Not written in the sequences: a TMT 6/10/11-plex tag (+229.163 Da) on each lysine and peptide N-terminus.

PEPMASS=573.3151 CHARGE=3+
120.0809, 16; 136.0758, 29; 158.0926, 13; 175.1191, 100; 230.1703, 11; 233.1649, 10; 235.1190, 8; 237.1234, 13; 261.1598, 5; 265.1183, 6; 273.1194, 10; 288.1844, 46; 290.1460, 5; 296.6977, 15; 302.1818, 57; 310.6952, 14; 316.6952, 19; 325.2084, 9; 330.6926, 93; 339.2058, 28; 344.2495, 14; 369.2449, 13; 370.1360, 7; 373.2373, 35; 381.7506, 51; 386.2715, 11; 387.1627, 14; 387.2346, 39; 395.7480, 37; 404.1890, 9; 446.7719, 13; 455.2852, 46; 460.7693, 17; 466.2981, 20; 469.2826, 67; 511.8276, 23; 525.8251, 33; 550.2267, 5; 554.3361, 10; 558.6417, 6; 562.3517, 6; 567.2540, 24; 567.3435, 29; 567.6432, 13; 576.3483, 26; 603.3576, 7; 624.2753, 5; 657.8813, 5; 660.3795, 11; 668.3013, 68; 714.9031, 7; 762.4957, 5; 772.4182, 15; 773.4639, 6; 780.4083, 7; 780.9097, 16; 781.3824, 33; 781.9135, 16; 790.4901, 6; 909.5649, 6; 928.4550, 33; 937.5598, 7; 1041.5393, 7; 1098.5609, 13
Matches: {"RPHGLFITYNDR": "very high"}
Mods: only the fixed ones | Molecular formula: C75[13C]4H121N22[15N]O20 | Monoisotopic mass: 1716.9263 Da | Cleavages seen: 10 of 11 | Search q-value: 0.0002 | Protein's organism: Drosophila melanogaster
Interpreted peaks: 175.1191 -> y1; 290.1460 -> y2; 404.1890 -> y3; 567.2540 -> y4; 668.3013 -> y5; 781.3824 -> y6; 928.4550 -> y7; 1041.5393 -> y8; 1098.5609 -> y9; 386.2715 -> b1; 310.6952 -> b3^2+; 339.2058 -> b4^2+; 790.4901 -> b5; 395.7480 -> b5^2+; 937.5598 -> b6; 469.2826 -> b6^2+; 525.8251 -> b7^2+; 576.3483 -> b8^2+; 657.8813 -> b9^2+; 714.9031 -> b10^2+; 772.4182 -> b11^2+; 158.0926 -> y1-17; 273.1194 -> y2-17; 387.1627 -> y3-17; 550.2267 -> y4-17; 466.2981 -> b2-17; 603.3576 -> b3-17; 302.1818 -> b3-17^2+; 660.3795 -> b4-17; 330.6926 -> b4-17^2+; 773.4639 -> b5-17; 387.2346 -> b5-17^2+; 460.7693 -> b6-17^2+; 567.3435 -> b8-18^2+; 762.4957 -> a5; 909.5649 -> a6; 567.6432 -> p-17^3+; 233.1649 -> internal LF-28; 235.1190 -> internal PH; 237.1234 -> internal TY-28; 261.1598 -> internal LF; 265.1183 -> internal TY; 120.0809 -> F immonium; 136.0758 -> Y immonium; 230.1703 -> cleaved tag

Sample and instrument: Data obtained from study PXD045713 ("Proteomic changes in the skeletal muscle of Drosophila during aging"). The sample derives from Drosophila melanogaster. Sample details: run type: fraction series; strain: w1118; material: thorax (skeletal muscle), male; mixed conditions: age 1 week and 8 weeks; fraction: 2. For digestion, trypsin was used. The peptide ions were fragmented by HCD; the mass spectrometer was Orbitrap Fusion.